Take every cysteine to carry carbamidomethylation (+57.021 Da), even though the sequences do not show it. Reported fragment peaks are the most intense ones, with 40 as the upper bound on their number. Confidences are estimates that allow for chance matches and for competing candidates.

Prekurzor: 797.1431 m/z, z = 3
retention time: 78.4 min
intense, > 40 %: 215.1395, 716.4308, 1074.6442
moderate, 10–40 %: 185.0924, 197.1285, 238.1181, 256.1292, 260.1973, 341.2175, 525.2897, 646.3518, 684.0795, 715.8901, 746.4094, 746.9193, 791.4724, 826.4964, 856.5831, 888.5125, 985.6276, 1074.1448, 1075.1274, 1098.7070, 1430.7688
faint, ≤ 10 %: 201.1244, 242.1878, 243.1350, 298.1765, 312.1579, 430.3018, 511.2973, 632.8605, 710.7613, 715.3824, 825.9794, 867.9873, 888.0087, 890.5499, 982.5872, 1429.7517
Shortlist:
1. ELPSALKSALSGHLETVILGLLK - probable
Calculated monoisotopic mass: 2388.3992 Da; Precursor error: +3.5 ppm; Cleavages seen: 8 of 22; From protein: Annexin A2 (Anxa2, P07356); Protein positions: 82-104; Protein's organism: Mus musculus; Measured neutral mass: 2388.407 Da
Assignments: 260.20 is y2, 430.30 is y4, 856.58 is y8, 985.63 is y9, 1098.71 is y10, 825.98 is y16++, 684.08 is y20+++, 1074.14 is y21++, 716.43 is y21+++, 243.14 is b2, 646.35 is b13++, 242.19 is y2-H2O, 215.14 is a2, 791.47 is p-NH3+++, 238.12 is internal PSA-H2O, 256.13 is internal PSA, 298.18 is internal LPS, 1074.64 is y21++ iso1

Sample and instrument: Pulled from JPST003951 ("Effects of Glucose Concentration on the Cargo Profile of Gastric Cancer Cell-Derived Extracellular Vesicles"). organism=Mus musculus. Sample conditions: strain: GAN-KP gastric cancer cells; material: extracellular vesicles from conditioned medium. Digested with trypsin. Instrument of acquisition: Q Exactive.